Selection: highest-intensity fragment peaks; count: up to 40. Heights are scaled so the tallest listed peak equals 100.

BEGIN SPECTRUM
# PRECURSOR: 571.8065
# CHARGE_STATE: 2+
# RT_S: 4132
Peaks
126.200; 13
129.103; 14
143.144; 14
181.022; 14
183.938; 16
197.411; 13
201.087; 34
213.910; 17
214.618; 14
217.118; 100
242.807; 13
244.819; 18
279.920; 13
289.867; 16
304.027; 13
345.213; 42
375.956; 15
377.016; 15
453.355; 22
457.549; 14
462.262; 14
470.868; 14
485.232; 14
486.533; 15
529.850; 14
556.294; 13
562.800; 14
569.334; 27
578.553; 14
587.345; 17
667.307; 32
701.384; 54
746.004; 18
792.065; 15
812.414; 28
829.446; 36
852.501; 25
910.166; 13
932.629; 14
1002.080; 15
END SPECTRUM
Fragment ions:
mz,ion
217.118,y2
701.384,y6
345.213,y3
829.446,y7
201.087,b2
667.307,b6-H2O
812.414,y7-NH3
569.334,y5-H2O
587.345,y5
562.800,prec-H2O++
485.232,internal IQNE
Top candidate: EAIQNEIKPT
How sure: high
PTMs: none
Molecular formula: C49H83N13O18
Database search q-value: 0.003
From protein: Alanine aminotransferase, mitochondrial (ALT1, P52893)
Protein positions: 322-331
Protein's organism: Saccharomyces cerevisiae
Neutral mass: 1141.598 Da
Specificity: one end was not made by the enzyme

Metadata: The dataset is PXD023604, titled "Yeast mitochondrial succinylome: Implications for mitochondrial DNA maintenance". Organism: Saccharomyces cerevisiae. Sample details: material: mitochondria (mitoplasts); genotype: wild type; extract: anti-succinyllysine enrichment. Enzyme used for proteolysis: trypsin. The peptide ions were fragmented by HCD; the mass spectrometer was LTQ Orbitrap Elite.